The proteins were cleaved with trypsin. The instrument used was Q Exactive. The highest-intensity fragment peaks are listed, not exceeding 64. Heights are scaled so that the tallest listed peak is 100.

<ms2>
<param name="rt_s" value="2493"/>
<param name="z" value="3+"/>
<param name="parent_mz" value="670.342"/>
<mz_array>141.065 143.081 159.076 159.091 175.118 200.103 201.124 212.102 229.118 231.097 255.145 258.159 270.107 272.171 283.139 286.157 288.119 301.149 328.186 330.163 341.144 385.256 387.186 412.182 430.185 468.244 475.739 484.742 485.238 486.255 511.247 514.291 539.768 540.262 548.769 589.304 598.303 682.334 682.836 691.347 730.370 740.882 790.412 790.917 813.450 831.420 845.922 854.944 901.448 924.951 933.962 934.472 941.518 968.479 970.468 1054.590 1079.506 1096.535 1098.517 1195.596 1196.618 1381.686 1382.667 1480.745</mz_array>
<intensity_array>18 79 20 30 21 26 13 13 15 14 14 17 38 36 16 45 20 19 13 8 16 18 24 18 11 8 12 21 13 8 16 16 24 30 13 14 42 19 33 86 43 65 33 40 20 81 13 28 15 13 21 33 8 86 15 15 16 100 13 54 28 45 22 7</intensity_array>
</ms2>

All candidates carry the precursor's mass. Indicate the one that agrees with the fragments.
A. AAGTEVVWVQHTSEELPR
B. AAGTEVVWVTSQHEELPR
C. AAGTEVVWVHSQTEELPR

Choose A, AAGTEVVWVQHTSEELPR. Matched b and y fragment ions: 23 for A, 19 for B and 19 for C.

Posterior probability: 99%
Fragment matches: {"internal GT-H2O": 141.065, "b(2)": 143.081, "internal GT": 159.076, "imm. W": 159.091, "y(1)": 175.118, "b(3)": 200.103, "internal EV-CO": 201.124, "internal EV": 229.118, "internal TE": 231.097, "y(2)-NH3": 255.145, "internal VW-CO": 258.159, "internal GTE-H2O": 270.107, "y(2)": 272.171, "b(4)-H2O": 283.139, "internal VW": 286.157, "internal GTE": 288.119, "b(4)": 301.149, "internal EVV": 328.186, "internal TEV": 330.163, "y(3)": 385.256, "internal GTEV": 387.186, "b(5)-H2O": 412.182, "b(5)": 430.185, "y(8)-H2O++": 475.739, "y(8)++": 484.742, "b(6)-H2O": 511.247, "y(4)": 514.291, "y(9)-H2O++": 539.768, "y(9)-NH3++": 540.262, "y(9)++": 548.769, "y(10)-H2O++": 589.304, "y(10)++": 598.303, "y(11)-H2O++": 682.334, "y(11)-NH3++": 682.836, "y(11)++": 691.347, "y(6)": 730.370, "y(12)++": 740.882, "y(13)++": 790.412, "y(13)++ iso1": 790.917, "y(7)": 831.420, "y(14)-H2O++": 845.922, "y(14)++": 854.944, "y(16)-H2O++": 924.951, "y(16)++": 933.962, "y(16)++ iso1": 934.472, "y(8)": 968.479, "y(9)-NH3": 1079.506, "y(9)": 1096.535, "y(10)": 1195.596, "y(11)": 1381.686, "y(12)": 1480.745}